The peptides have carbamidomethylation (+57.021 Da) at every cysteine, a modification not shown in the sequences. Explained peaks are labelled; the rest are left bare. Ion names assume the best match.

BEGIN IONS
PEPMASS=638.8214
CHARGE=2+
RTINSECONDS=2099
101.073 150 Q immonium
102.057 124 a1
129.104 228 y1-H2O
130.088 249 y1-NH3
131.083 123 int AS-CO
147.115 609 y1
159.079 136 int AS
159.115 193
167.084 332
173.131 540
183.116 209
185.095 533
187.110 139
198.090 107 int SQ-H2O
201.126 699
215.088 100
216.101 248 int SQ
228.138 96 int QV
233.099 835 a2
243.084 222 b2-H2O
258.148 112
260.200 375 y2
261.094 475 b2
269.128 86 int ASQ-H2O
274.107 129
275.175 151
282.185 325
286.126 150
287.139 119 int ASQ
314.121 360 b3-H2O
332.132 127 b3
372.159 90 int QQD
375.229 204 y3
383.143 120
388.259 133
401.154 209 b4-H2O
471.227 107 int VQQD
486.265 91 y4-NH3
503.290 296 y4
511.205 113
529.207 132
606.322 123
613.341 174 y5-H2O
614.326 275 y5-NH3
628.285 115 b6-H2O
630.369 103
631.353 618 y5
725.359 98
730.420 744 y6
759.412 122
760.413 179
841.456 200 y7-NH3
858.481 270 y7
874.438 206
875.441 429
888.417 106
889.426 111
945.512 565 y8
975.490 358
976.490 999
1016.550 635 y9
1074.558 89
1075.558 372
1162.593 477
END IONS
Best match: EMASQVQQDIK
Confidence: confident
Mods: none
Formula: C52H89N15O20S
Calculated monoisotopic mass: 1275.6129 Da
Precursor mass error: +12.0 ppm
Intensity explained: 54%
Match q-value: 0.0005
Order not shown by the fragments: E1-M2
Probable co-eluting peptide: ISVTDENQLQK (2+, m/z 637.84): b2 201.126, y2 275.175, y3 388.259, y5 630.369, y6 759.412, y7 874.438, y8 975.490, y9 1074.558

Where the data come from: Sample conditions: material: bacterial cells; medium: meat simulation medium; time: exponential growth phase. Cleavage enzyme: trypsin. Which instrument and fragmentation? Q Exactive HF-X and HCD.